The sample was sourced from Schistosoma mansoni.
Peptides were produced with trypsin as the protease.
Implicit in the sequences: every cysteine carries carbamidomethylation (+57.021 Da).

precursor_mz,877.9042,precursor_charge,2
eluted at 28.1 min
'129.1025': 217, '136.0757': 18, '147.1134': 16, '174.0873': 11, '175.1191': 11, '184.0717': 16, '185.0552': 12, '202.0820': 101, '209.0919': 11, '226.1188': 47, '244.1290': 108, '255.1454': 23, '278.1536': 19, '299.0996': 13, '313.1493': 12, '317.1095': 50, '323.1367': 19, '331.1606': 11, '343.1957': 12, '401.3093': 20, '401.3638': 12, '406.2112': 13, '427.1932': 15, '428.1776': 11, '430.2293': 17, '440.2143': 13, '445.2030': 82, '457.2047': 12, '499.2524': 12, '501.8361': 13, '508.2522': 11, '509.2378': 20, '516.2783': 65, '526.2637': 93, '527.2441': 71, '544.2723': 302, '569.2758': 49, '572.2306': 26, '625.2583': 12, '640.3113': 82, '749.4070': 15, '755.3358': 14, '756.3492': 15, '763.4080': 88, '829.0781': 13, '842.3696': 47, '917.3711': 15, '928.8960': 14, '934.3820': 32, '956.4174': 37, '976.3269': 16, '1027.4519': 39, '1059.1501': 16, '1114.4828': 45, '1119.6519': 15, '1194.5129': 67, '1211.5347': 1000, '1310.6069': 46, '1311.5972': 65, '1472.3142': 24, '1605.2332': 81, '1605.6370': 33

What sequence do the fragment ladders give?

With a charge of 2+, the precursor at m/z 877.9042 amounts to 1753.794 Da as a neutral molecule.

y ions in order from the C-terminus, measured from water plus a proton (19.018):
y1 147.1134: +128.0956 = K
y2 278.1536: +131.0402 = M
y3 406.2112: +128.0576 = Q
y4 569.2758: +163.0646 = Y
y5 640.3113: +71.0355 = A
y6 755.3358: +115.0245 = D
y7 842.3696: +87.0338 = S
y8 956.4174: +114.0478 = N
y9 1027.4519: +71.0345 = A
y10 1114.4828: +87.0309 = S
y11 1211.5347: +97.0519 = P
y12 1310.6069: +99.0722 = V
Step from the final y ion to the whole peptide (MH+): 444.19 = a stretch of undetermined residues

Start at 1.007 (a proton) and follow the b series from the N-terminus:
b2 202.0820: +201.0747 = possibly N + S (order not shown)
b3 317.1095: +115.0275 = D
b4 445.2030: +128.0935 = K
b5 544.2723: +99.0693 = V

Together the steps give (201.0747 Da)DKVPSANSDAYQMK, with each open stretch written as its mass.

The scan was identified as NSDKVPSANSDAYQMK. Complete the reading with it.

201.0747 Da is NS, whose residues add up to 201.075.
Its calculated mass is 1753.794 Da, and the precursor gives 1753.794.

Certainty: very high
Marked peaks:
147.1134 y1
278.1536 y2
406.2112 y3
569.2758 y4
640.3113 y5
755.3358 y6
842.3696 y7
956.4174 y8
1027.4519 y9
1114.4828 y10
1211.5347 y11
1310.6069 y12
202.0820 b2
317.1095 b3
445.2030 b4
544.2723 b5
129.1025 y1-H2O
1194.5129 y11-NH3
184.0717 b2-H2O
185.0552 b2-NH3
299.0996 b3-H2O
427.1932 b4-H2O
428.1776 b4-NH3
526.2637 b5-H2O
527.2441 b5-NH3
174.0873 a2
516.2783 a5
244.1290 int DK
313.1493 int SDK-H2O
331.1606 int SDK
343.1957 int DKV
430.2293 int SDKV
457.2047 int PSANS
572.2306 int PSANSD
136.0757 imm(Y)